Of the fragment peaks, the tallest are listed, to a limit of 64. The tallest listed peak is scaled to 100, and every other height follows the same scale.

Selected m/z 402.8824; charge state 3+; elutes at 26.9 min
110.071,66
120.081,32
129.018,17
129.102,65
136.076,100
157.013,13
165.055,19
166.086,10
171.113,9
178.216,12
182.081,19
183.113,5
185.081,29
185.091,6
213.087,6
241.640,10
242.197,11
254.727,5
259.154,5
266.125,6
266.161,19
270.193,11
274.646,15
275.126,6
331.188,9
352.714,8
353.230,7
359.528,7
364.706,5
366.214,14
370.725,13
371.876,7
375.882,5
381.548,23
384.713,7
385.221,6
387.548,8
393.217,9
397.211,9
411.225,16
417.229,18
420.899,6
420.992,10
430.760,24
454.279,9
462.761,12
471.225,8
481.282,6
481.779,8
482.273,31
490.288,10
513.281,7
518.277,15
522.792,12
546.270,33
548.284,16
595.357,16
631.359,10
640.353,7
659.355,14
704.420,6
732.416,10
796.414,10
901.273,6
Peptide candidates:
1. RIM[+15.9949]ELHKTY | very high
Theoretical neutral mass: 1205.6227 Da
Precursor error: +2.2 ppm
Explained intensity: 51%
Cleavages seen: 7 of 8
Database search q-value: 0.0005
Neutral mass: 1205.625 Da
Fragment matches: imm(H) = 110.071, imm(Y) = 136.076, y1 = 182.081, a2 = 242.197, b2 = 270.193, y4++ = 274.646, y5++ = 331.188, b3-CH4SO = 353.230, p-CH4SO+++ = 381.548, y3-H2O = 393.217, p-NH3+++ = 397.211, y3 = 411.225, b3 = 417.229, b7++ = 462.761, b4-CH4SO = 482.273, b8++ = 513.281, a4 = 518.277, b4 = 546.270, y4 = 548.284, b5-CH4SO = 595.357, a5 = 631.359, b5 = 659.355, b6-CH4SO = 732.416, b6 = 796.414

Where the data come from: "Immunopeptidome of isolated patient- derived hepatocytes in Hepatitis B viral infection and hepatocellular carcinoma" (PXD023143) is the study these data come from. The sample is from Homo sapiens. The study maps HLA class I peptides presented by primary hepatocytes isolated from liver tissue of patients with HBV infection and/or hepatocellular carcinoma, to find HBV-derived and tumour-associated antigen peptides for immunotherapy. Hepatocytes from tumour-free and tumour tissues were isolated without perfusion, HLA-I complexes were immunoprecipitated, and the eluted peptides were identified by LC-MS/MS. Experimental condition: extract: HLA-I bound peptides (immunoprecipitation). Digestion: none; peptides measured without protease treatment. Mass spectrometer: Orbitrap Fusion Lumos. Fragmentation method: HCD.